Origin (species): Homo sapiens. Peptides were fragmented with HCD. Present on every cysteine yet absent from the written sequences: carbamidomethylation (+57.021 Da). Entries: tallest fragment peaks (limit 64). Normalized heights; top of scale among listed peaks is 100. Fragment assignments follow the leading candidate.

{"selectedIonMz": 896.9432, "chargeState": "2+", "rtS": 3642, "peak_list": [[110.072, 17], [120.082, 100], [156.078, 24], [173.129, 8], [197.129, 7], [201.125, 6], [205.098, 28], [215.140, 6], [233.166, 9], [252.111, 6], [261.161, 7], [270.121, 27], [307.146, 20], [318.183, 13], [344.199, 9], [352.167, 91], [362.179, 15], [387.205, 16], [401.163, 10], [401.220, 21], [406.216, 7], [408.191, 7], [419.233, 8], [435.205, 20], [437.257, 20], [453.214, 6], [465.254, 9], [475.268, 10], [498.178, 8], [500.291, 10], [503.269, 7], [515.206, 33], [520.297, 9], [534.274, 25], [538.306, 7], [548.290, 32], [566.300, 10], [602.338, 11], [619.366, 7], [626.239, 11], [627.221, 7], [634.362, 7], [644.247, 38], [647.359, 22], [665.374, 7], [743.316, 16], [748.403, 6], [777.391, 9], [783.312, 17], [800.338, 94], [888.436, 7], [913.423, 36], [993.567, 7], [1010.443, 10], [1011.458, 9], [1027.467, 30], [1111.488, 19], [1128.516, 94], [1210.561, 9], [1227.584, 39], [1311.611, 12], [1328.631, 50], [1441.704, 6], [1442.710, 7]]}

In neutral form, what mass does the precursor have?
1791.872 Da; that is (m/z − 1.00728) times 2.

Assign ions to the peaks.
156.08 -> y1 +H, 270.12 -> y2 +N, 401.16 -> y3 +M, 515.21 -> y4 +N, 644.25 -> y5 +E, 743.32 -> y6 +V, 800.34 -> y7 +G, 913.42 -> y8 +L, 1027.47 -> y9 +N, 1128.52 -> y10 +T, 1227.58 -> y11 +V, 1328.63 -> y12 +T, 1441.70 -> y13 +L, 205.10 -> b2 +FG, 352.17 -> b3 +F, 465.25 -> b4 +L, 566.30 -> b5 +T, 665.37 -> b6 +V, 252.11 -> y2-H2O, 498.18 -> y4-NH3, 626.24 -> y5-H2O, 627.22 -> y5-NH3, 783.31 -> y7-NH3, 1010.44 -> y9-NH3, 1111.49 -> y10-NH3, 1210.56 -> y11-NH3, 1311.61 -> y12-NH3, 548.29 -> b5-H2O, 647.36 -> b6-H2O, 748.40 -> b7-H2O, 437.26 -> a4, 538.31 -> a5, 888.44 -> precursor-NH3(2+), 173.13 -> internal TV-CO, 197.13 -> internal LT-H2O, 201.13 -> internal TV, 215.14 -> internal LT, 233.17 -> internal FL-CO, 261.16 -> internal FL, 318.18 -> internal GFL, 419.23 -> internal GFLT, 110.07 -> Imm-H, 120.08 -> Imm-F, 1442.71 -> y13 iso1

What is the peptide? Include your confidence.
1. FGFLTVTNLGVENMNH, probability 0.99